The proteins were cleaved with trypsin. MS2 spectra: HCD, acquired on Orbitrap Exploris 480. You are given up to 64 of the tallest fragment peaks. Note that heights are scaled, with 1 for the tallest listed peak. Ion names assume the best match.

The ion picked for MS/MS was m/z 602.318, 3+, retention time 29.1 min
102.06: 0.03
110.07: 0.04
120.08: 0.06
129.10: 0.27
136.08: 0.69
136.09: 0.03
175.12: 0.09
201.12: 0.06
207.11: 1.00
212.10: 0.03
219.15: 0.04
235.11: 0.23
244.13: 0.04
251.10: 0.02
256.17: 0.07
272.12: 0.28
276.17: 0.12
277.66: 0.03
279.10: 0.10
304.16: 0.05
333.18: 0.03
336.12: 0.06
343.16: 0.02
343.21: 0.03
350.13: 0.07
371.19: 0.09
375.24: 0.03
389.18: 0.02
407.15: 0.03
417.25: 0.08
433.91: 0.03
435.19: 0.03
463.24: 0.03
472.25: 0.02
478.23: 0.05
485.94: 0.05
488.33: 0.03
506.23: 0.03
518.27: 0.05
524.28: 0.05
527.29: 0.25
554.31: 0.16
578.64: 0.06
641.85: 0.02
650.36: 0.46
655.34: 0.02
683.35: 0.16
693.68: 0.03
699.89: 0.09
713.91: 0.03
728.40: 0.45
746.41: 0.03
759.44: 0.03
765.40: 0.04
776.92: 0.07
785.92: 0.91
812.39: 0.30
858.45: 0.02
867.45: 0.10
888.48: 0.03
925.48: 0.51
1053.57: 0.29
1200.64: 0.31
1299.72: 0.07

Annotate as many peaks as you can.
mz,ion
175.12,y1 +R
304.16,y2 +E
417.25,y3 +I
554.31,y4 +H
277.66,y4^2
683.35,y5 +E
812.39,y6 +E
925.48,y7 +L
463.24,y7^2
1053.57,y8 +K
527.29,y8^2
1200.64,y9 +F
1299.72,y10 +V
650.36,y10^2
699.89,y11^2 +V
728.40,y12^2 +G
485.94,y12^3
785.92,y13^2 +D
524.28,y13^3
867.45,y14^2 +Y
578.64,y14^3
235.11,b2 +AY
350.13,b3 +D
407.15,b4 +G
506.23,b5 +V
333.18,y5-18^2
641.85,y10-17^2
776.92,y13-18^2
858.45,y14-18^2
207.11,a2
478.23,a5
251.10,internal-YD-28
256.17,internal-GVV
272.12,internal-DGV
276.17,internal-FK
279.10,internal-YD
336.12,internal-YDG
371.19,internal-DGVV
375.24,internal-VFK
435.19,internal-YDGV
488.33,internal-VFKL
102.06,Imm-E
110.07,Imm-H
120.08,Imm-F
136.08,Imm-Y

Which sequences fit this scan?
{"AYDGVVFKLEEHIER": "99%"}